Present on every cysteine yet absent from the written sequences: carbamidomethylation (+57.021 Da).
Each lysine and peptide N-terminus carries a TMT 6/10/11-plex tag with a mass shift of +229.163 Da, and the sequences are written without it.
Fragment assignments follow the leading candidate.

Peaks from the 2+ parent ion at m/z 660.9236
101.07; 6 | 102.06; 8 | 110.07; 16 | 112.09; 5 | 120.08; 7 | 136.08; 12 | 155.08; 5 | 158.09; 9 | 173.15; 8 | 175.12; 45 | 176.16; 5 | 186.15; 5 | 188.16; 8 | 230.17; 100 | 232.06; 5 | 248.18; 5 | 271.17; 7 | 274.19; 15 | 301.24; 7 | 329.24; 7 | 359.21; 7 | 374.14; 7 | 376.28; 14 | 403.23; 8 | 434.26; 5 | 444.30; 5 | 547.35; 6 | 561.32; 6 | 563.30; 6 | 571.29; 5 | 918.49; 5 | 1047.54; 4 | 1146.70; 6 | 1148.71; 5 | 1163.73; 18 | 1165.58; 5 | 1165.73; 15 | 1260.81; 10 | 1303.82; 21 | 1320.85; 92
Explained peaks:
imm. E 102.06
imm. R-NH3 112.09
imm. F 120.08
y1-NH3 158.09
y1 175.12
intact tag 230.17
b2 434.26
y5++ 444.30
b3 563.30
precursor 1320.85
Suggested sequence: FGEILKR
Conf.: 0.40
Other contenders: none of these 0.60
Precursor neutral mass: 1319.833 Da

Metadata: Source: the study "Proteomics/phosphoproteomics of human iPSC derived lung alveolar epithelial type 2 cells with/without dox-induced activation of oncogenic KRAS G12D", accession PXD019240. Organism: Homo sapiens. Sample details: strain: iPSC line with NKX2-1 GFP and SFTPC tdTomato reporters; material: iPSC-derived alveolar epithelial type 2 cells; genotype: doxycycline-inducible KRAS G12D in AAVS1; extract: whole proteome; tmt mix: doxycycline vs vehicle. Proteolytic enzyme: trypsin. Instrument for these spectra: Q Exactive HF-X. Fragments with a clear isotope pattern were recalculated as singly charged ions.